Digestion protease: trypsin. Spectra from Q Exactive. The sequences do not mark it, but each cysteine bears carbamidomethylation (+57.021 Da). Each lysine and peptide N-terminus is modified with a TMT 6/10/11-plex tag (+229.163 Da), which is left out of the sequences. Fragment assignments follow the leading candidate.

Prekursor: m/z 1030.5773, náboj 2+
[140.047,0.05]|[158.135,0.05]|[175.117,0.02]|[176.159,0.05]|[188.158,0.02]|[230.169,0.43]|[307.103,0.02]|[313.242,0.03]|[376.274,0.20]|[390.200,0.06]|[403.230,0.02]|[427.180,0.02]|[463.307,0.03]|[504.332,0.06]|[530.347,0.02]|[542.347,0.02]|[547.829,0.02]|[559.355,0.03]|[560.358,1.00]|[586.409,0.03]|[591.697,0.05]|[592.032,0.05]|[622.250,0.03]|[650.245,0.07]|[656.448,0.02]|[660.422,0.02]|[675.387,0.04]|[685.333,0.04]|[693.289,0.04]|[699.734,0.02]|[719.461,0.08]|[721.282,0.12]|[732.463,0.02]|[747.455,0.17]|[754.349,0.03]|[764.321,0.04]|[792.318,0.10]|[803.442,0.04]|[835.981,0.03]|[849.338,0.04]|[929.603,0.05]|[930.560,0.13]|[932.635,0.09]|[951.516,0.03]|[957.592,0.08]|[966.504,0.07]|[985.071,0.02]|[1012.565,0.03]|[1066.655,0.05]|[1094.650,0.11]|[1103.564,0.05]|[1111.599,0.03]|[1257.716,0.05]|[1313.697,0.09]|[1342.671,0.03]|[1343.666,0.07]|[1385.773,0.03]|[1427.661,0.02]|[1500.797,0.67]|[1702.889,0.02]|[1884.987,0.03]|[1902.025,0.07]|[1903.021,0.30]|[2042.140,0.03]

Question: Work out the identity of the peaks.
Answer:
230.169: tag ion
376.274: y1
390.200: b1
463.307: y2
542.347: y3-H2O
547.829: b5 2+
560.358: y3
675.387: y4
719.461: a2
747.455: b2
754.349: int(PLHYQD)
803.442: y5
835.981: y10 2+
929.603: a4
957.592: b4
966.504: y6
1066.655: a5
1094.650: b5
1103.564: y7
1257.716: b6
1313.697: y9
1385.773: b7
1500.797: b8

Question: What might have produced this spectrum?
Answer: CKPLHYQDPSK (confidence 0.99)

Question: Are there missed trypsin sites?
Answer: No.

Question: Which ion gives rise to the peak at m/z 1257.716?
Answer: The ion b6 gives the peak at m/z 1257.716; it corresponds to the first 6 residues (CKPLHY), charge 1+.

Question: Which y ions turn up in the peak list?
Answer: y1, y2, y3, y4, y5, y6, y7, y9 and y10.

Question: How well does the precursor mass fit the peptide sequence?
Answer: Calc. m/z 1030.5819, error -4.5 ppm.